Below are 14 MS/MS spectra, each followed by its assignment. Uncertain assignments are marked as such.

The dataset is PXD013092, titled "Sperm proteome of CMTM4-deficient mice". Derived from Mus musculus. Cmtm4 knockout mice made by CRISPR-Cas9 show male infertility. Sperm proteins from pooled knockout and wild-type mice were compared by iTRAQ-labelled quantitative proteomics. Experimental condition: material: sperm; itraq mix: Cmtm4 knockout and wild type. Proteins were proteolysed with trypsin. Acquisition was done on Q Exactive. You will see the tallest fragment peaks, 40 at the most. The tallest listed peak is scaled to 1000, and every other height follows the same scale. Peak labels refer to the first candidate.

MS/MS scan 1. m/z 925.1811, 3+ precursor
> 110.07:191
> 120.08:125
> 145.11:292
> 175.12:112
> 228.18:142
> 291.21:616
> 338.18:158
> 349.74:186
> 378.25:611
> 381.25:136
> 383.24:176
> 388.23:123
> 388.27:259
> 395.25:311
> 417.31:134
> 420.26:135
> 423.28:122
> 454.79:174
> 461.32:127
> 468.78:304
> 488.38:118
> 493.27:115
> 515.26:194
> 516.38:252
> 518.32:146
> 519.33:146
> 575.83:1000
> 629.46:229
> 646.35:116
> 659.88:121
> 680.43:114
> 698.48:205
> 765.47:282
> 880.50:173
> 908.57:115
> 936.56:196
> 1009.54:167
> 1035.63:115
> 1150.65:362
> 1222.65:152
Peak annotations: 120.08 imm. F, 145.11 intact tag, 291.21 y1, 378.25 y2, 383.24 y4^2+, 388.23 internal DK[+144.1021], 395.25 b4^2+, 417.31 b1, 468.78 b5^2+, 488.38 a2, 493.27 y3, 516.38 b2, 518.32 b6^2+, 575.83 b7^2+, 629.46 b3, 659.88 b9-H2O^2+, 765.47 y4, 880.50 y5, 908.57 a5, 936.56 b5, 1009.54 y6, 1035.63 b6, 1150.65 b7, 1222.65 y8
Possible identities:
* [+144.1021]-K[+144.1021]VIC[+57.0215]FVDVSTLNVEDK[+144.1021]DSK[+144.1021] at M+1: high, 99%

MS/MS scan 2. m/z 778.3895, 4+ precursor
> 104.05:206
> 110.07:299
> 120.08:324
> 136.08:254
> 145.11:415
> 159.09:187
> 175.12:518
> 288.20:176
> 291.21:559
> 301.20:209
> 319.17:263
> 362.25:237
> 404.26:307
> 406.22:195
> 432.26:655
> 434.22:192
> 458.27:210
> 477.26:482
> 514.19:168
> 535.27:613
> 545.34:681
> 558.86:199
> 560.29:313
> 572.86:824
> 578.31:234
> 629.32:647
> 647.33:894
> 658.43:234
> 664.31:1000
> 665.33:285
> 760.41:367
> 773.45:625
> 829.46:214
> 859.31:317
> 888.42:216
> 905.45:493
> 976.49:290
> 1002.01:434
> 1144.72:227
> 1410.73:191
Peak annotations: 104.05 imm. M, 145.11 intact tag, 159.09 imm. W, 175.12 y1, 319.17 b2, 404.26 a3, 432.26 b3, 434.22 y3, 514.19 internal PWDD, 535.27 y4, 545.34 b4, 572.86 b8^2+, 658.43 b5, 664.31 y5, 773.45 b6, 829.46 b12^2+, 888.42 y7-NH3, 905.45 y7, 976.49 y8, 1002.01 b15^2+, 1144.72 b8
Possible identities:
* [+144.1021]-SSILLDVK[+144.1021]PWDDETDMAQLETC[+57.0215]VR at M+1: high, 99%

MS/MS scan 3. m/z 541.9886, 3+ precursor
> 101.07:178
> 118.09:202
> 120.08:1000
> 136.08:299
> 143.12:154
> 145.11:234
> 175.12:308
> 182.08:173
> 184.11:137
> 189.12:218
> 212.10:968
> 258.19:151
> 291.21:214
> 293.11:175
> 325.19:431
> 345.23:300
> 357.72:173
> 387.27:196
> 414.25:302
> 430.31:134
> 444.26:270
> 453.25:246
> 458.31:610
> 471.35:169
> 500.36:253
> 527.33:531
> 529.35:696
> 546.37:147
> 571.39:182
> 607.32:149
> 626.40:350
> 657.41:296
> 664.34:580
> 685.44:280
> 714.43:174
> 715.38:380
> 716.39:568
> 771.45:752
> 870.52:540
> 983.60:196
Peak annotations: 101.07 imm. Q, 118.09 y1, 145.11 intact tag, 189.12 y2, 325.19 internal LPN, 345.23 b2, 430.31 a3, 453.25 internal PNIQ, 458.31 b3, 529.35 b4, 657.41 b5, 714.43 b6, 771.45 b7, 870.52 b8, 983.60 b9
Possible identities:
* [+144.1021]-VTIAQGGVLPNIQAV: high, 99%

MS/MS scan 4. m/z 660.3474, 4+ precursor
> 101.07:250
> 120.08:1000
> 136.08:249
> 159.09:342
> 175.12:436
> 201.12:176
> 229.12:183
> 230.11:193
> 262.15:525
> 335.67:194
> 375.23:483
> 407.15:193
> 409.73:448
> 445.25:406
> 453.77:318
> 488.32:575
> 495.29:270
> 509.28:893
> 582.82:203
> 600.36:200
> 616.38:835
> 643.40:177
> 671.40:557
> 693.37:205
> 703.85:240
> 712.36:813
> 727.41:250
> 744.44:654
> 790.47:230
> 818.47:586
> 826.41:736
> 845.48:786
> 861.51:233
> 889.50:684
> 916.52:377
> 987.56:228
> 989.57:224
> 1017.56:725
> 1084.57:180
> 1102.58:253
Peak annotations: 101.07 imm. Q, 120.08 imm. F, 175.12 y1, 201.12 internal LS, 229.12 internal EV, 230.11 internal TQ, 262.15 y2, 375.23 y3, 407.15 internal FGSD, 409.73 b6^2+, 445.25 b7^2+, 488.32 y4, 509.28 b8^2+, 582.82 b9^2+, 600.36 b4, 616.38 y5, 643.40 a5, 671.40 b5, 703.85 b12-NH3^2+, 712.36 b12^2+, 727.41 y6-NH3, 744.44 y6, 790.47 a6, 818.47 b6, 826.41 b14^2+, 845.48 y7, 861.51 a7, 889.50 b7, 916.52 y8, 987.56 y9, 989.57 a8, 1017.56 b8, 1084.57 y10-H2O, 1102.58 y10
Possible identities:
* [+144.1021]-REVAAFAQFGSDLDAATQQLLSR: high, 99%

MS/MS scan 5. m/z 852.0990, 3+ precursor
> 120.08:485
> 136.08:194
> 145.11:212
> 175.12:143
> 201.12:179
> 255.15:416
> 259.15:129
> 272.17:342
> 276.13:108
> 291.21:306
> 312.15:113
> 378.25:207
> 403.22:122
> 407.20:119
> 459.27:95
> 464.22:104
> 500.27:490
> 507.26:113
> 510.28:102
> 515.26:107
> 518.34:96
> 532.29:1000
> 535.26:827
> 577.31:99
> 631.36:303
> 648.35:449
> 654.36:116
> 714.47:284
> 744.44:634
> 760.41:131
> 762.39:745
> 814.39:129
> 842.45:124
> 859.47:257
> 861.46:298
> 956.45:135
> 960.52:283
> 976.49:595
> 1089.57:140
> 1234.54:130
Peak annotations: 120.08 imm. F, 136.08 imm. Y, 145.11 intact tag, 175.12 y1, 255.15 y2-NH3, 272.17 y2, 276.13 internal FQ, 407.20 b2, 464.22 b3, 515.26 y4-NH3, 532.29 y4, 535.26 b4, 631.36 y5, 648.35 b5, 744.44 y6, 762.39 b6, 859.47 y7, 861.46 b7, 960.52 y8, 976.49 b8, 1089.57 b9
Possible identities:
* [+144.1021]-FDGALNVDLTEFQTN[+0.9840]LVPYPR: high, 99%

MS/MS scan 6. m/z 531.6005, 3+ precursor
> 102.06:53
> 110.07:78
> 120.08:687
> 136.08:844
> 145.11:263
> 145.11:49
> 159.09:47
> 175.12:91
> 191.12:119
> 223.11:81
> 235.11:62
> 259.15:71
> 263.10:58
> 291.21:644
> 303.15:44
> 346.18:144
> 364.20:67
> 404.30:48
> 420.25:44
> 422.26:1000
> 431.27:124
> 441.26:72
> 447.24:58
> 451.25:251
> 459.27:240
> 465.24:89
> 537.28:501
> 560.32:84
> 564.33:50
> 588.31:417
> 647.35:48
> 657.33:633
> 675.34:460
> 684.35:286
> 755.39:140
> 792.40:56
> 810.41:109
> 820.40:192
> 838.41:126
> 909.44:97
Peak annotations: 102.06 imm. E, 120.08 imm. F, 136.08 imm. Y, 145.11 intact tag, 235.11 internal YA, 259.15 b1, 263.10 internal FN[+0.9840], 291.21 y1, 346.18 b2, 422.26 y2, 431.27 a3, 441.26 b3-H2O, 459.27 b3, 537.28 y3, 560.32 a4, 588.31 b4, 647.35 a5, 657.33 b5-H2O, 675.34 b5, 684.35 y4, 755.39 y5, 810.41 a6, 820.40 b6-H2O, 838.41 b6, 909.44 b7
Possible identities:
* [+144.1021]-NSLESYAFN[+0.9840]MK[+144.1021]: high, 99%

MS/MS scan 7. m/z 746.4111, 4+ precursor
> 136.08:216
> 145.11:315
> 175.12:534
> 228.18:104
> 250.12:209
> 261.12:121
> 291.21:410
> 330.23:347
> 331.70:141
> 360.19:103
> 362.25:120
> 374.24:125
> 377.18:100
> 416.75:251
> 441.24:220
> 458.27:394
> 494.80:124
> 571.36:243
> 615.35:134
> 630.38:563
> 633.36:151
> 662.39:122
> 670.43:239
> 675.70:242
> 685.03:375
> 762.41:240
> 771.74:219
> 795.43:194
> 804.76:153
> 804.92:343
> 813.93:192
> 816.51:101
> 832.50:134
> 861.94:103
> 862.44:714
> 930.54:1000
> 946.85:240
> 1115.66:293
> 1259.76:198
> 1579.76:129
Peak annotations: 136.08 imm. Y, 145.11 intact tag, 175.12 y1, 261.12 internal PY, 330.23 internal GK[+144.1021], 331.70 b3^2+, 360.19 internal PYV, 416.75 b5^2+, 441.24 y4-NH3, 458.27 y4, 494.80 b7^2+, 571.36 y5, 630.38 y10^2+, 662.39 b3, 670.43 y6, 685.03 b15^3+, 771.74 b17^3+, 804.76 b18^3+, 804.92 b12^2+, 832.50 b5, 862.44 b13^2+, 930.54 y8, 1259.76 y10
Possible identities:
* [+144.1021]-K[+144.1021]MNLGVGAYRDDN[+0.9840]GK[+144.1021]PYVLPSVR: fairly high, 90%

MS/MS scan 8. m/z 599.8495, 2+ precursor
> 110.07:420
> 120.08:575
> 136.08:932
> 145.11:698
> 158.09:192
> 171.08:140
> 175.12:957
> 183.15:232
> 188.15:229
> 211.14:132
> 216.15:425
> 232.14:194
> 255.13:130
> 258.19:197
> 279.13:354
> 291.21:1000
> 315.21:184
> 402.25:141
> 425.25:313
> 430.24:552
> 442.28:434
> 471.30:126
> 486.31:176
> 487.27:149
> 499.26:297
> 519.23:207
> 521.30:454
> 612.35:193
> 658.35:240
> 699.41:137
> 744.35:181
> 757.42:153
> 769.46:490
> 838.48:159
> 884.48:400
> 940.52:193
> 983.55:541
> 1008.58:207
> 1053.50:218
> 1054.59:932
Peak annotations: 145.11 intact tag, 158.09 y1-NH3, 175.12 y1, 188.15 a1, 216.15 b1, 232.14 y2, 315.21 b2, 402.25 a3, 425.25 y4-NH3, 430.24 b3, 442.28 y4, 658.35 b5, 757.42 b6, 769.46 y7, 884.48 y8, 983.55 y9
Possible identities:
* [+144.1021]-AVDS[+27.9949]LVPIGR: medium, 75%

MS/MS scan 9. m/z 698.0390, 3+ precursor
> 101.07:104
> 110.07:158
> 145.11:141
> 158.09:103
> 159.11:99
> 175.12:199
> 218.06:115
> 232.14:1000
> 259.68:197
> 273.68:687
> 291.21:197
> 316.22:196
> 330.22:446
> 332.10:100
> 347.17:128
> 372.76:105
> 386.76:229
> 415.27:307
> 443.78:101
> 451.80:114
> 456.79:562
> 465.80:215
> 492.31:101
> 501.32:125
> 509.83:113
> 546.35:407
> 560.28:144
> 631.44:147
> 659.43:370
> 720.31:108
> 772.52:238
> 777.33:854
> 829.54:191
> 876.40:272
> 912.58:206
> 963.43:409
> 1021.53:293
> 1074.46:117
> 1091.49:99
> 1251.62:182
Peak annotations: 101.07 imm. Q, 145.11 intact tag, 158.09 y1-NH3, 175.12 y1, 218.06 internal GC[+57.0215], 232.14 y2, 273.68 b2^2+, 330.22 b3^2+, 332.10 internal GC[+57.0215]N, 347.17 y3, 386.76 b4^2+, 415.27 b5^2+, 456.79 b6-H2O^2+, 465.80 b6^2+, 492.31 b7-H2O^2+, 501.32 b7^2+, 546.35 b2, 560.28 y5, 631.44 a3, 659.43 b3, 720.31 y6, 772.52 b4, 777.33 y7, 829.54 b5, 876.40 y8, 912.58 b6-H2O, 963.43 y9, 1074.46 y10-NH3, 1091.49 y10
Possible identities:
* [+144.1021]-K[+144.1021]EILGTAQSVGC[+57.0215]NVDGR: high, 99%

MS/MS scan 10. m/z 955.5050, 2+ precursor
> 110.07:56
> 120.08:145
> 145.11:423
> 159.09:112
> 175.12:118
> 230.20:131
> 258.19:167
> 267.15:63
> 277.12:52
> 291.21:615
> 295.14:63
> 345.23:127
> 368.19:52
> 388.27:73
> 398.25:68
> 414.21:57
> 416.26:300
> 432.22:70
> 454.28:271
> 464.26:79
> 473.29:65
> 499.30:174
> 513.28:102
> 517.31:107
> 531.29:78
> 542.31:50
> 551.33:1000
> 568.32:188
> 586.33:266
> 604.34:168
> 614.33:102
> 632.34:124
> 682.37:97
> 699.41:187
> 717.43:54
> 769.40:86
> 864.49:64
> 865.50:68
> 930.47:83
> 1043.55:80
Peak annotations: 120.08 imm. F, 145.11 intact tag, 230.20 a1, 258.19 b1, 267.15 internal FF-CO, 277.12 internal FE, 291.21 y1, 295.14 internal FF, 345.23 b2, 388.27 a3, 398.25 b3-H2O, 416.26 b3, 454.28 y2, 499.30 b4-H2O, 517.31 b4, 551.33 y3, 586.33 b5-H2O, 604.34 b5, 682.37 y4, 699.41 b6-H2O, 717.43 b6, 769.40 y5, 864.49 b7, 865.50 b7 isotope
Possible identities:
* [+144.1021]-ISATSIFFESMPYK[+144.1021] at M+1: high, 99%

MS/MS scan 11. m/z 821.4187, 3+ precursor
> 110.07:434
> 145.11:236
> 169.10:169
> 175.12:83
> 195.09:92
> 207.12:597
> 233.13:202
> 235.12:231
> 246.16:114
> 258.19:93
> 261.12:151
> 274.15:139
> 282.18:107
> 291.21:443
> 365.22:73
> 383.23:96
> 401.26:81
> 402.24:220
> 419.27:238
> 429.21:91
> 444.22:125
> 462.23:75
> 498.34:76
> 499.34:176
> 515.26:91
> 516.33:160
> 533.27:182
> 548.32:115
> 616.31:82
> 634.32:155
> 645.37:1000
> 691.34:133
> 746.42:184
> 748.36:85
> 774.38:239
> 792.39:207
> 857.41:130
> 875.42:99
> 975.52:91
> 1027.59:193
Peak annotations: 110.07 imm. H, 145.11 intact tag, 169.10 internal PA, 207.12 internal PH-CO, 233.13 internal PY-CO, 235.12 internal PH, 246.16 a1, 261.12 internal PY, 274.15 b1, 282.18 internal PAL, 291.21 y1, 383.23 internal PALT, 401.26 y2-H2O, 402.24 y2-NH3, 419.27 y2, 429.21 internal PYPA, 444.22 b3-H2O, 462.23 b3, 515.26 b4-H2O, 533.27 b4, 548.32 y3, 616.31 b5-H2O, 634.32 b5, 645.37 y4, 691.34 b6, 746.42 y5, 774.38 b7-H2O, 792.39 b7, 875.42 b8-CH4SO, 1027.59 y8
Possible identities:
* [+144.1021]-ESTATGTM[+15.9949]PHPYPALTPEQK[+144.1021] at M+2: low, 60%
* [+144.1021]-ESTATGTMPHP[+15.9949]YPALTPEQK[+144.1021] at M+2: very low, 15%
* [+144.1021]-ESTATGTMP[+15.9949]HPYPALTPEQK[+144.1021] at M+2: very low, 15%
The doubt is over which residue is modified.

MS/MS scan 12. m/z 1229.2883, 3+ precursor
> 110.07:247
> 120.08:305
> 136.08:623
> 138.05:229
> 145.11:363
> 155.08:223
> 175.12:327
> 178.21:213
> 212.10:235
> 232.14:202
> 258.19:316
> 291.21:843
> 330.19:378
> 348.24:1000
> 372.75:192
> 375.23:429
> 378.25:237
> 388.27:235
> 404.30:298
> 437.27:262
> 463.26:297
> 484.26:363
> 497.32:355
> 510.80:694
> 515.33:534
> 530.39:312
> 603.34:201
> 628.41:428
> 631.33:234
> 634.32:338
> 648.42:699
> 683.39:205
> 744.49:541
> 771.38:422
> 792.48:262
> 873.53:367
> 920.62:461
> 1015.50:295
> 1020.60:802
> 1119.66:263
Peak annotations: 110.07 imm. H, 120.08 imm. F, 145.11 intact tag, 175.12 y1, 258.19 b1, 372.75 b4^2+, 375.23 y3, 437.27 b5^2+, 510.80 b6^2+, 530.39 b2, 634.32 y6, 744.49 b4, 771.38 y7, 873.53 b5, 1015.50 y9, 1020.60 b6, 1119.66 b7
Possible identities:
* [+144.1021]-IK[+144.1021]VDEFVTGNLSFDQINQAFDLMHSGDSIR at M+1: medium, 70%
* [+144.1021]-IK[+144.1021]VDEFVTGNLSFDQIN[+0.9840]QAFDLMHSGDSIR: very low, 5%
A deamidated peptide is hard to tell from a heavier isotope of the unmodified one.

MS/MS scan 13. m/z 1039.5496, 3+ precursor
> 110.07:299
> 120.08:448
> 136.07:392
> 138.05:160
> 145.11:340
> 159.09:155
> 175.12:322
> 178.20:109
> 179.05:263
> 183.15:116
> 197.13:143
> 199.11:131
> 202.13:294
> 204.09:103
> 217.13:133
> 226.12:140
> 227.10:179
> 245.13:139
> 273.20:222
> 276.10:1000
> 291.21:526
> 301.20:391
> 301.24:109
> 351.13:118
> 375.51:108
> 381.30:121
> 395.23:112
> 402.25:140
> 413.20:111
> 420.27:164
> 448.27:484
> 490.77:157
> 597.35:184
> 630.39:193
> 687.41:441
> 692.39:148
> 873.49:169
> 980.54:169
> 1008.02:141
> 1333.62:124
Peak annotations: 110.07 imm. H, 120.08 imm. F, 145.11 intact tag, 199.11 internal PE-CO, 202.13 b1, 217.13 internal FP-CO, 227.10 internal PE, 245.13 internal FP, 273.20 a2, 291.21 y1, 301.20 b2, 402.25 y2-H2O, 413.20 internal PEVS, 420.27 a3, 448.27 b3, 630.39 y4, 687.41 y5, 692.39 b5
Possible identities:
* [+144.1021]-GVFPFPEVSQHELSEINQFVGPLEK[+144.1021] at M+1: fairly high, 85%

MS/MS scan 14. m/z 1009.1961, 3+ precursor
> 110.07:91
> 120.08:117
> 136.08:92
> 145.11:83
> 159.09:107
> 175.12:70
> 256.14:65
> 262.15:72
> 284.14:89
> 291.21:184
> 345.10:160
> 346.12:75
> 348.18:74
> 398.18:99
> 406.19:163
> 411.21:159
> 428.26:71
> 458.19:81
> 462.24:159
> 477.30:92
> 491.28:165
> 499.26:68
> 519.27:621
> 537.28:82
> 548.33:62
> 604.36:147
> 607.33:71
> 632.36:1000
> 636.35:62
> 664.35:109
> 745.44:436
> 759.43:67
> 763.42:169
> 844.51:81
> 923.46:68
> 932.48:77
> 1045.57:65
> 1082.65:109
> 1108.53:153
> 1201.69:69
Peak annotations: 110.07 imm. H, 120.08 imm. F, 145.11 intact tag, 159.09 imm. W, 291.21 y1, 346.12 internal C[+57.0215]GQ, 398.18 internal PWN, 411.21 b2, 477.30 y2, 548.33 y3, 607.33 b4, 664.35 b5, 759.43 y5-CH4SO, 763.42 b6, 923.46 b7, 1082.65 y8-CH4SO, 1108.53 b9
Possible identities:
* [+144.1021]-HEPVGVC[+57.0215]GQIIPWNFPLLM[+15.9949]QAWK[+144.1021] at M+1: low, 45%
* [+144.1021]-HEPVGVC[+57.0215]GQIIPWN[+0.9840]FPLLM[+15.9949]QAWK[+144.1021]: very low, 25%
* [+144.1021]-HEPVGVC[+57.0215]GQIIPWNFPLLM[+15.9949]Q[+0.9840]AWK[+144.1021]: very low, 5%
A deamidated peptide is hard to tell from a heavier isotope of the unmodified one.